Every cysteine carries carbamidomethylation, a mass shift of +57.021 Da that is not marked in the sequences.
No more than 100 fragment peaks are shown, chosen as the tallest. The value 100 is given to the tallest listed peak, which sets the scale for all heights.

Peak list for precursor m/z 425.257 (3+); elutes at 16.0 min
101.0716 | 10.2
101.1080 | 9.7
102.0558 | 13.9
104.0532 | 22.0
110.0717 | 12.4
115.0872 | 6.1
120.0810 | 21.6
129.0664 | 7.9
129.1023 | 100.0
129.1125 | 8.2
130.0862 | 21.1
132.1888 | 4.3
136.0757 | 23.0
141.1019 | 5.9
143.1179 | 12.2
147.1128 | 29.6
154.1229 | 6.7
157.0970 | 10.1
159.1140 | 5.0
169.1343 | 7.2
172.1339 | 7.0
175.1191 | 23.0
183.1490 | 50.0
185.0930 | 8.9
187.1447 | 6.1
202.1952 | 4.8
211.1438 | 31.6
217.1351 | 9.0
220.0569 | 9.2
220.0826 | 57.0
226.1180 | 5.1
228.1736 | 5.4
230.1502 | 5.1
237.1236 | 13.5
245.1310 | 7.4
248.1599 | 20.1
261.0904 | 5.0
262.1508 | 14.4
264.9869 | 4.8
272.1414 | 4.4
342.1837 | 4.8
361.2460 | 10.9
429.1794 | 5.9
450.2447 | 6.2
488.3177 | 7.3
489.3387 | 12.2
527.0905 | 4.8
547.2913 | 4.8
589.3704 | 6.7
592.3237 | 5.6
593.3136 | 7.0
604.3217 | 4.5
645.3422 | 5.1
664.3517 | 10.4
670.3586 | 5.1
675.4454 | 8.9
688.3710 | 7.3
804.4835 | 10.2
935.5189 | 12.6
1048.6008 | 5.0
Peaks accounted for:
147.1128  y(1)
248.1599  y(2)
361.2460  y(3)
489.3387  y(4)
675.4454  y(6)
804.4835  y(7)
935.5189  y(8)
1048.6008  y(9)
129.1023  y(1)-18
130.0862  y(1)-17
230.1502  y(2)-18
101.1080  a(1)
342.1837  int(PLM)
102.0558  E immonium
104.0532  M immonium
Possible sequences:
- KPLMESVKLTK (confident, 99%)
Mods: none
Formula: C57H104N14O16S
Calculated mass: 1272.7475 Da
Matched intensity: 37%
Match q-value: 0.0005
Protein match: ATP-dependent 6-phosphofructokinase subunit beta (PFK2, P16862)
Residues the ladder does not order: K1-P2, S6-V7

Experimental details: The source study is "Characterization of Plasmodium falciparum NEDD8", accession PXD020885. Material from Saccharomyces cerevisiae was analysed. Sample details: strain: BY4741; material: anti-HA immunoprecipitate of cell lysate; genotype: rub1 deletion expressing HA-tagged yeast Rub1; treatment: anti-HA immunoprecipitation; medium: YPD; extract: in-gel tryptic digest. Digestion was done with trypsin. Instrument and fragmentation method: Q Exactive HF, HCD.